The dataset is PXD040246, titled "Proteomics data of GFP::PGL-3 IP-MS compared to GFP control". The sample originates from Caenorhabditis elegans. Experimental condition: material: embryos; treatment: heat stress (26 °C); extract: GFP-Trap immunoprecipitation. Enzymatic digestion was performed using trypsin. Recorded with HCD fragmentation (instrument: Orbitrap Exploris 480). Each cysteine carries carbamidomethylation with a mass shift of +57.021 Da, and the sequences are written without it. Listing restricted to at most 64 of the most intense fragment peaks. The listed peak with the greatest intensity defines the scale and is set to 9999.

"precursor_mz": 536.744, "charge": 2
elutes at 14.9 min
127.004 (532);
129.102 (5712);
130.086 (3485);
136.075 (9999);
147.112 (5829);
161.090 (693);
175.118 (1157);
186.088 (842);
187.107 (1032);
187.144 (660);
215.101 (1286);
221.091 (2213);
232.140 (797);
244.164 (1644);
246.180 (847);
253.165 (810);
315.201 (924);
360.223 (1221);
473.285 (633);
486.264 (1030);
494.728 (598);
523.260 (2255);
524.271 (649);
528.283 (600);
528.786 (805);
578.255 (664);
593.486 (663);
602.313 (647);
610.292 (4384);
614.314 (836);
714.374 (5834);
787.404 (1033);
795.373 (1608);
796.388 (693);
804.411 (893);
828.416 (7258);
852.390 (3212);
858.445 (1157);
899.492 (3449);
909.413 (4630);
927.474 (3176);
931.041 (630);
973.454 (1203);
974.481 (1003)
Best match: YGGGQSGFGSR
Confidence in the match: very strong
Runners-up: nothing close
Matched intensity: 33% | From protein: Growth hormone-inducible transmembrane protein (CELE_K11H12.8, P91373) | Location: 32-42 | Taxon: Caenorhabditis elegans | Neutral mass: 1071.473 Da | Order taken from the database: G4-Q5, G7-S10
Fragment ions: 136.075 = Y immonium | 175.118 = y(1) | 221.091 = b(2) | 523.260 = y(5) | 610.292 = y(6) | 795.373 = y(8) | 852.390 = y(9) | 909.413 = y(10)